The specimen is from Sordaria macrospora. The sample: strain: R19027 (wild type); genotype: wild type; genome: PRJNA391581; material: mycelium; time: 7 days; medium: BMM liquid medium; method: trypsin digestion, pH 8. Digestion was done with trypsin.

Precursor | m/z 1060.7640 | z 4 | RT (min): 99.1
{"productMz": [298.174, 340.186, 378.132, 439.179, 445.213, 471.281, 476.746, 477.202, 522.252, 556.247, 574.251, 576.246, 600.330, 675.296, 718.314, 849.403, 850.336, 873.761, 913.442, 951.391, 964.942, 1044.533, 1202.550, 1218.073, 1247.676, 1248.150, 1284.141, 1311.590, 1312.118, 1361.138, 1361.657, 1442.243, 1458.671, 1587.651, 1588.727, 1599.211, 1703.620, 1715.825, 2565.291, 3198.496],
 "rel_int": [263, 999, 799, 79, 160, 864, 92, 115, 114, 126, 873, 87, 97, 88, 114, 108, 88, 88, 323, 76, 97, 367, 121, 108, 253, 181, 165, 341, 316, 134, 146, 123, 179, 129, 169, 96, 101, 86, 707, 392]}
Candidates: {"TDGGDTWGVTHALFEKPDPEPVTLGVVTM(+15.99)EPVTM(+15.99)EPLEI": "weak"}
Assigned peaks:
y4 471.281
y5 600.330
y9 1044.533
b13 1311.590
b14 1458.671
b16 1715.825
b16-H2O++ 849.403
EPL internal 340.186
TM(+15.99)E internal 378.132
PVTM(+15.99) internal 445.213
VTM(+15.99)E internal 477.202